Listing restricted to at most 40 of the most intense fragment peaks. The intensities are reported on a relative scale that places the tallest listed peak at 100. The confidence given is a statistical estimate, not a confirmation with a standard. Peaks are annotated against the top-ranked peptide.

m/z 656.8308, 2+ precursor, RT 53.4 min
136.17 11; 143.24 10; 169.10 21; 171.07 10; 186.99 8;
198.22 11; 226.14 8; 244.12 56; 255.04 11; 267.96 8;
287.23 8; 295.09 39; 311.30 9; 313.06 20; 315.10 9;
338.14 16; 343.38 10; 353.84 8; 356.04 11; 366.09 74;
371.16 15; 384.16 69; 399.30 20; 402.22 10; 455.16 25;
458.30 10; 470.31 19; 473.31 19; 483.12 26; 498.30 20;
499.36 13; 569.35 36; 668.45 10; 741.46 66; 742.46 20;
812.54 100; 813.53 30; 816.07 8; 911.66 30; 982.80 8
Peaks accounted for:
343.38: y(3) +VPK
458.30: y(4) +D
741.46: y(6) +PW
371.16: y(6)^2+
812.54: y(7) +A
911.66: y(8) +V
982.80: y(9) +A
186.99: b(2) +EG
402.22: b(5) +GSA
169.10: b(2)-18
313.06: b(4)-18
384.16: b(5)-18
473.31: a(6)
226.14: b(3)-18 or y(2)-18
244.12: b(3) or y(2)
742.46: y(6) M+1
813.53: y(7) M+1
Putative peptide: EGGSAVAPWDVPK [0.99]
Formula: C59H89N15O19; Theoretical neutral mass: 1311.6459 Da; Explained intensity: 55%; Bonds covered: 7 of 12; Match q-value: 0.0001; Neutral mass: 1311.647 Da

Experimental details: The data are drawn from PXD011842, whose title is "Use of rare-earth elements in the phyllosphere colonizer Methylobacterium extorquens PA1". The sample was obtained from Methylorubrum extorquens PA1. Recorded for this sample: strain: PA1; material: bacterial cells. Cleavage enzyme: trypsin. The fragmentation method was HCD, and the measurements were made on Orbitrap Fusion. The fragment scans are low resolution (about ±0.5 m/z).